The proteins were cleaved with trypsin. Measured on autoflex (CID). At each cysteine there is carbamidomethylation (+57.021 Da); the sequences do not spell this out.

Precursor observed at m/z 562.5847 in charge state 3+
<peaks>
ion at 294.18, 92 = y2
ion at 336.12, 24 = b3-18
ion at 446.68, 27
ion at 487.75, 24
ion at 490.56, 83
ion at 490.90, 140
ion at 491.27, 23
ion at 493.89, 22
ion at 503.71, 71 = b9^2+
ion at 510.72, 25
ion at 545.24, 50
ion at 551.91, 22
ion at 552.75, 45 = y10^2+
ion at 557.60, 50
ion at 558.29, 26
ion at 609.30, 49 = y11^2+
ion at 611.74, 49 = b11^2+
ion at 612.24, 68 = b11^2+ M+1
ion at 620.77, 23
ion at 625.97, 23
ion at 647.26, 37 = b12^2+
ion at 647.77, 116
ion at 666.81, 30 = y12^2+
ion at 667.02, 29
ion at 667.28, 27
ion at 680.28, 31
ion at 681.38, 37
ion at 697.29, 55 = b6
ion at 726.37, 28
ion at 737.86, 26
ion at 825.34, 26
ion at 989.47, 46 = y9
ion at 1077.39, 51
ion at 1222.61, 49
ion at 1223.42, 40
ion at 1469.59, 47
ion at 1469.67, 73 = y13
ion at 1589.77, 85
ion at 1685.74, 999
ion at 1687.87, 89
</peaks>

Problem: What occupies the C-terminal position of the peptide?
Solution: K, lysine.

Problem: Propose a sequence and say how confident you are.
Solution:
- SEHDIDGHDTDAVFK - 99%

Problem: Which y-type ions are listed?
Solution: y2, y9, y10, y11, y12 and y13.